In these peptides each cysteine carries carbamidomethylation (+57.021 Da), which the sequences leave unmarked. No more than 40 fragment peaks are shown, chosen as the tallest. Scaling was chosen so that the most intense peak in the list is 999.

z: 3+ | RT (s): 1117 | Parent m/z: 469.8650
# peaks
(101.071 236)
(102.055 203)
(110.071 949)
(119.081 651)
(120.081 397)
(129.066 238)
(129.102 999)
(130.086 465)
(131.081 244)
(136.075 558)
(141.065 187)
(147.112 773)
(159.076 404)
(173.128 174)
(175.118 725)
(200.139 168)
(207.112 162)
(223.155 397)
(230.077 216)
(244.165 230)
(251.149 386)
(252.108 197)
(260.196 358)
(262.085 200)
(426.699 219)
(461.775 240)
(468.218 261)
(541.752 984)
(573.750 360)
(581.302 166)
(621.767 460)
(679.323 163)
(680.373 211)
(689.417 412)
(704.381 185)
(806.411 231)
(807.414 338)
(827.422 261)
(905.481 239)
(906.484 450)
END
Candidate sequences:
1) TCFM[Oxidation]QYDRDR | fairly high, 90%
Formula: C57H86N18O20S2
Calculated monoisotopic mass: 1406.5707 Da
Precursor error: +1.7 ppm
Protein: Sorcin-like isoform X1 (LOC116305206, A0A6P8IVC6)
Protein positions: 99-108
Matched peaks: 101.07 -> imm(Q); 120.08 -> imm(F); 136.08 -> imm(Y); 175.12 -> y1; 262.09 -> b2; 426.70 -> y6^2; 541.75 -> y8-CH4SO^2; 573.75 -> y8^2

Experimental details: Species sampled: Actinia fragacea. Proteome survey of the sea anemone Actinia fragacea, comparing the venomous nematocyst extract with four tissues (acrorhagi, tentacles, mesenteric filaments, column) and mucus secretion. Nematocysts were isolated from pooled tentacles of specimen batches, and tissues and mucus were dissected from three specimens, to catalogue toxins, antimicrobial peptides and other bioactive proteins. Sample details: material: nematocysts; extract: SDT buffer protein extract, trypsin digest. The proteins underwent trypsin digestion. Source instrument: Q Exactive HF.